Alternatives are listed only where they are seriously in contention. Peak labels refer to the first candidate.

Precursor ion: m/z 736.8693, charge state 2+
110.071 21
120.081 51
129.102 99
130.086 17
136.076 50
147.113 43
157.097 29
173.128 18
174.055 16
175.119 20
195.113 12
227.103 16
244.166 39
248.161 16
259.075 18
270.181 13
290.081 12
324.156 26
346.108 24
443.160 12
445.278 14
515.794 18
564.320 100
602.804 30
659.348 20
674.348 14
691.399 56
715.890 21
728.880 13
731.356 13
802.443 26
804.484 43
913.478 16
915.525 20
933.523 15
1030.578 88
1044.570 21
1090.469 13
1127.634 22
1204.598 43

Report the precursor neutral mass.
Mass (neutral) 1471.724 Da, computed as (m/z − 1.00728) × 2.

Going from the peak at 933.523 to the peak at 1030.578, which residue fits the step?
Here the gap is 97.055, a match for proline (P) with its residue mass of 97.053.

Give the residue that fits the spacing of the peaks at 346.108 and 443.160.
The interval measures 97.052 and matches proline (P), residue mass 97.053.

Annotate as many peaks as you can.
- 147.11: y1 +K
- 248.16: y2 +T
- 691.40: y7
- 804.48: y8 +I
- 933.52: y9 +E
- 1030.58: y10 +P
- 515.79: y10 2+
- 1127.63: y11 +P
- 564.32: y11 2+
- 259.08: b2 +(-17.03)-QM(+15.99)
- 346.11: b3 +S
- 443.16: b4 +P
- 129.10: y1-H2O
- 130.09: y1-NH3
- 195.11: int PP
- 227.10: int PE
- 324.16: int PPE

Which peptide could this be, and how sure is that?
(-17.03)-QM(+15.99)SPPEISAATLTK 0.99

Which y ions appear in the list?
y1, y2, y7, y8, y9, y10 and y11.

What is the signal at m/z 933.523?
Peak at m/z 933.523, assigned y9: the last 9 residues (EISAATLTK), charge 1+.

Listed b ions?
b2, b3 and b4.

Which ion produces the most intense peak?
mz=564.320; ion=y11 2+; description=the last 11 residues (PPEISAATLTK), charge 2+